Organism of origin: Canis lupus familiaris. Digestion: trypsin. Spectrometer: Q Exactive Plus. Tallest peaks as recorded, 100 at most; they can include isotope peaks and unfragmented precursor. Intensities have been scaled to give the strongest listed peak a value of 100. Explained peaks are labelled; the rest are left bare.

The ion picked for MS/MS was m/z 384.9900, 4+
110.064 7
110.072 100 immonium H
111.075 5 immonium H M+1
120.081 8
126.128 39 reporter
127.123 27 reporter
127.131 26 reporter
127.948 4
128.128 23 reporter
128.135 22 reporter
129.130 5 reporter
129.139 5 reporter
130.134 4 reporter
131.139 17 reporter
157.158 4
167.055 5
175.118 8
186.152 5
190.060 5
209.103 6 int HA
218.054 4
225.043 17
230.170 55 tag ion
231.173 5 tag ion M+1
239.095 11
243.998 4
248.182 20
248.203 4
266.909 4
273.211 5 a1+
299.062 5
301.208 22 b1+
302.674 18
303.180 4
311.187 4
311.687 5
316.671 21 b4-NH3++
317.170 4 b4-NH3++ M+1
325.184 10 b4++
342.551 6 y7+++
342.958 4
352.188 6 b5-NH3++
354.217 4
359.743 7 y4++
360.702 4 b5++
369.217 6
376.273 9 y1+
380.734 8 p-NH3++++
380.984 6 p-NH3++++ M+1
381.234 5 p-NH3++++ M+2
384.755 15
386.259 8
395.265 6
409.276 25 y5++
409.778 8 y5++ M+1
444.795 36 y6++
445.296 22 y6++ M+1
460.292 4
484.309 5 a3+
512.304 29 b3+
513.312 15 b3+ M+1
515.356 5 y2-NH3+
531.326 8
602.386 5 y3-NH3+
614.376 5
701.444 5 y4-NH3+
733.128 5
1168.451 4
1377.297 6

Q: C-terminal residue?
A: Lysine (K).

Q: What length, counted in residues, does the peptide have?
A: 10 residues.

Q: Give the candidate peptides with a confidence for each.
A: [TMT6plex]-APNHAVVSRK[TMT6plex] (99%)

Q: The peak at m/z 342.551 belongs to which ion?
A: m/z 342.551 is y7+++: the last 7 residues (HAVVSRK), charge 3+.